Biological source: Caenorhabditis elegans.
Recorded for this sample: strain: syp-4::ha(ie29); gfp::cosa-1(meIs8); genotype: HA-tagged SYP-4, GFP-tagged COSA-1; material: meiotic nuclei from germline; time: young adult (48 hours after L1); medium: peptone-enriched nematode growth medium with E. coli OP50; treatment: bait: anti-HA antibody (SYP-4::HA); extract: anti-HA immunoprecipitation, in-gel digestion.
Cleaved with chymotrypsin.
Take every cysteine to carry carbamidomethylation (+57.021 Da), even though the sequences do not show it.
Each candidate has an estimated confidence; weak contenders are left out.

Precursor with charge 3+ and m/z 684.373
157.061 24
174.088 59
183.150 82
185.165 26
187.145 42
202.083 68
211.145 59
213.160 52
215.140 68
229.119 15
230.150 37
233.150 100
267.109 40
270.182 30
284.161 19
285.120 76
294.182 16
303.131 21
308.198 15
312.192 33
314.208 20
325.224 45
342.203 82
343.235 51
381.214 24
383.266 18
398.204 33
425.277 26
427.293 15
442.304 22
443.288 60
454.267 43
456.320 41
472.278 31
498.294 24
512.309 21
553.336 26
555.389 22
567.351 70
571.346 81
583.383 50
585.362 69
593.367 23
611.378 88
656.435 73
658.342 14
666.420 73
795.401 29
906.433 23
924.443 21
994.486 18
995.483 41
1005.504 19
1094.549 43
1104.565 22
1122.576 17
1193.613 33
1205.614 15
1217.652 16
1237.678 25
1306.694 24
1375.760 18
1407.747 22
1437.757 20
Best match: NSTLVVAEHDETKLAPITL, fairly confident
PTMs: none
Formula: C90H151N23O31
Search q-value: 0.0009
Protein match: Probable electron transfer flavoprotein subunit alpha, mitochondrial (F27D4.1, Q93615)
Taxon: Caenorhabditis elegans
Annotation:
157.061 24 ?
174.088 59 a2+
183.150 82 ?
185.165 26 ?
187.145 42 ?
202.083 68 b2+
211.145 59 ?
213.160 52 ?
215.140 68 y2-H2O+
229.119 15 ?
230.150 37 ?
233.150 100 y2+
267.109 40 ?
270.182 30 internal VVA
284.161 19 ?
285.120 76 b3-H2O+
294.182 16 internal PIT-H2O
303.131 21 b3+
308.198 15 ?
312.192 33 internal PIT
314.208 20 internal TLV
325.224 45 internal TKL-H2O
342.203 82 ?
343.235 51 internal TKL
381.214 24 ?
383.266 18 internal LVVA
398.204 33 b4-H2O+
425.277 26 y4-H2O+
427.293 15 ?
442.304 22 ?
443.288 60 y4+
454.267 43 ?
456.320 41 ?
472.278 31 internal ETKL
498.294 24 ?
512.309 21 ?
553.336 26 ?
555.389 22 ?
567.351 70 ?
571.346 81 ?
583.383 50 ?
585.362 69 ?
593.367 23 ?
611.378 88 ?
656.435 73 ?
658.342 14 ?
666.420 73 ?
795.401 29 ?
906.433 23 ?
924.443 21 ?
994.486 18 ?
995.483 41 ?
1005.504 19 ?
1094.549 43 ?
1104.565 22 ?
1122.576 17 ?
1193.613 33 ?
1205.614 15 ?
1217.652 16 ?
1237.678 25 y11+
1306.694 24 ?
1375.760 18 ?
1407.747 22 ?
1437.757 20 y13+